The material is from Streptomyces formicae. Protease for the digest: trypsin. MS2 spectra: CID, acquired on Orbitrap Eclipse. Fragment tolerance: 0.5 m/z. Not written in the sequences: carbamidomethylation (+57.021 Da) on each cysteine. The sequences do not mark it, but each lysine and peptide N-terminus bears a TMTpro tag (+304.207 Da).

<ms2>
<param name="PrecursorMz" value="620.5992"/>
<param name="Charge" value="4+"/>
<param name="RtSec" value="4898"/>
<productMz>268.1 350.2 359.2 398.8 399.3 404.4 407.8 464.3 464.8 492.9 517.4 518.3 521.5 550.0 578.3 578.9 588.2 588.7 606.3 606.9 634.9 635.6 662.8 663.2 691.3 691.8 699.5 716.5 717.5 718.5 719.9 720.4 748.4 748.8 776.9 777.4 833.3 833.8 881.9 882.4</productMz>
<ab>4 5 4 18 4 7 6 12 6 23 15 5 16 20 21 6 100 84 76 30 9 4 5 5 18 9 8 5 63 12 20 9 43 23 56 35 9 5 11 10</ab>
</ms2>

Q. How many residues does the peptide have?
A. The peptide is 22 residues long.

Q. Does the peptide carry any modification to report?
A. No, nothing to report.

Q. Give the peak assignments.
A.
| m/z | ion |
|---|---|
| 606.3 | y11++ |
| 662.8 | y12++ +L |
| 691.3 | y13++ +G |
| 719.9 | y14++ +G |
| 748.4 | y15++ +G |
| 776.9 | y16++ +G |
| 833.3 | y17++ +L |
| 404.4 | b1 +V |
| 517.4 | b2 +L |
| 634.9 | b11++ |
| 588.2 | a3 or y18+++ |
| 699.5 | b4-H2O or y6-H2O |
| 717.5 | b4 or y6 |
| 881.9 | y18++ or b16++ |
| 518.3 | b2 M+1 |

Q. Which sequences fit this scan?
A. VLVTPLGGGGLPGRPSWSPDGR, 98%